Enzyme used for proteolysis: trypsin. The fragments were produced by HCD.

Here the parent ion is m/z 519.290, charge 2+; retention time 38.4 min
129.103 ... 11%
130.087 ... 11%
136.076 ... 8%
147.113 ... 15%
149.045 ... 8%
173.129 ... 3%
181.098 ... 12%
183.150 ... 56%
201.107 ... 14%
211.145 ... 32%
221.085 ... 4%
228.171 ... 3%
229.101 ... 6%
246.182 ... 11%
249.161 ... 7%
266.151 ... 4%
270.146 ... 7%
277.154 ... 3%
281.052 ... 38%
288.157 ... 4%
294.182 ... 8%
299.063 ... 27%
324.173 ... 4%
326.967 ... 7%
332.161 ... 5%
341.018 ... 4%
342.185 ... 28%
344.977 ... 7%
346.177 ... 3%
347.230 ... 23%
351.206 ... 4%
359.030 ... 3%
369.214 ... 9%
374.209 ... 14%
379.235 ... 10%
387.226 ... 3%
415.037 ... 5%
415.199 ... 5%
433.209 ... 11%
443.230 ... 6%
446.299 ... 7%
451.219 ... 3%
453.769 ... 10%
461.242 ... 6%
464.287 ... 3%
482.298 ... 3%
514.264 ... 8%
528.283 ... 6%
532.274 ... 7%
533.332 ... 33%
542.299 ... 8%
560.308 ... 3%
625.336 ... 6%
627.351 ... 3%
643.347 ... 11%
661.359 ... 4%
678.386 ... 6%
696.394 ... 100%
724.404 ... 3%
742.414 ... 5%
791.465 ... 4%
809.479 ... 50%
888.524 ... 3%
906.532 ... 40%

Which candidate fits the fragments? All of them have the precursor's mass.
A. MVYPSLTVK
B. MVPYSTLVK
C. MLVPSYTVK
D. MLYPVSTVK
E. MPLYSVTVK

E, sequence MPLYSVTVK.

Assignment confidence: firm
Matched peaks: {"147.113": "y1", "246.182": "y2", "347.230": "y3", "446.299": "y4", "533.332": "y5", "696.394": "y6", "809.479": "y7", "906.532": "y8", "453.769": "y8²⁺", "229.101": "b2", "342.185": "b3", "129.103": "y1-H2O", "130.087": "y1-NH3", "228.171": "y2-H2O", "678.386": "y6-H2O", "791.465": "y7-H2O", "888.524": "y8-H2O", "324.173": "b3-H2O", "201.107": "a2", "183.150": "int(PL-CO)", "211.145": "int(PL)", "249.161": "int(LY-CO)", "270.146": "int(SVT-H2O)", "277.154": "int(LY)", "288.157": "int(SVT)", "374.209": "int(PLY)", "387.226": "int(SVTV)", "451.219": "int(YSVT)", "461.242": "int(PLYS)", "560.308": "int(PLYSV)", "661.359": "int(PLYSVT)", "136.076": "Y immonium"}